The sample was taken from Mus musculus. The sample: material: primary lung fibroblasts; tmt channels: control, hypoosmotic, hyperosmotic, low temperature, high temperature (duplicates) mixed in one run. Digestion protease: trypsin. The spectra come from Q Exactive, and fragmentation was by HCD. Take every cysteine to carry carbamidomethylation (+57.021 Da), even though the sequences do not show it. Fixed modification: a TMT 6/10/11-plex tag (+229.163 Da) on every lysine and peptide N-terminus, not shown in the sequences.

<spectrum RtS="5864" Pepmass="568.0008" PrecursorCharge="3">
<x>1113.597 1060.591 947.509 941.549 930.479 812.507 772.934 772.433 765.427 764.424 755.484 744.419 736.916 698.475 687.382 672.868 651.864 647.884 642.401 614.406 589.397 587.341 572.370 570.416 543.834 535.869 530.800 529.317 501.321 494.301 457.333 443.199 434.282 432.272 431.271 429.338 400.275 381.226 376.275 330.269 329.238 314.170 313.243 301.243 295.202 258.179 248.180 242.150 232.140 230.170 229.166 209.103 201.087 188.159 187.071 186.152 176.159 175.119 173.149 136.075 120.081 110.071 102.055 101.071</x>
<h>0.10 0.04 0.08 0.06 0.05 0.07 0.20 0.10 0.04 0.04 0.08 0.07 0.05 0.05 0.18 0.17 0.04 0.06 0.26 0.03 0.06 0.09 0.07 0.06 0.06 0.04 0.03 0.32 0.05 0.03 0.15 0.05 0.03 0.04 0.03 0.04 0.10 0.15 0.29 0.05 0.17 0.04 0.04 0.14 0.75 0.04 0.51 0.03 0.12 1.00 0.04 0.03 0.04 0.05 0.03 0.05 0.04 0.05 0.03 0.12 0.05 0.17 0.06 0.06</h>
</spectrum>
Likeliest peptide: VAELLGEGDGRK 0.99
Chemical formula: C68[13C]8H130N18[15N]2O23; Theoretical neutral mass: 1700.9827 Da; Precursor error: -1.2 ppm; Explained intensity: 63%; Protein match: Kinesin light chain 4 (Klc4, Q9DBS5); Location: 506-517; Taxon: Mus musculus; Measured neutral mass: 1700.981 Da; Order not shown by the fragments: G8-D9, G10-R11
Labelled peaks: 102.055 (E immonium), 187.071 (internal-GE), 201.087 (internal-AE), 230.170 (tag ion), 258.179 (y2-NH3++), 295.202 (y3++), 301.243 (a1), 314.170 (internal-AEL), 329.238 (b1), 376.275 (y1), 381.226 (y5++), 400.275 (b2), 501.321 (a3), 529.317 (b3), 530.800 (y8++), 572.370 (y3-NH3), 587.341 (y9++), 589.397 (y3), 614.406 (a4), 642.401 (b4), 651.864 (y10++), 687.382 (y11++), 744.419 (y5-NH3), 755.484 (b5), 812.507 (b6), 930.479 (y7-NH3), 941.549 (b7), 947.509 (y7), 1060.591 (y8), 1113.597 (b9)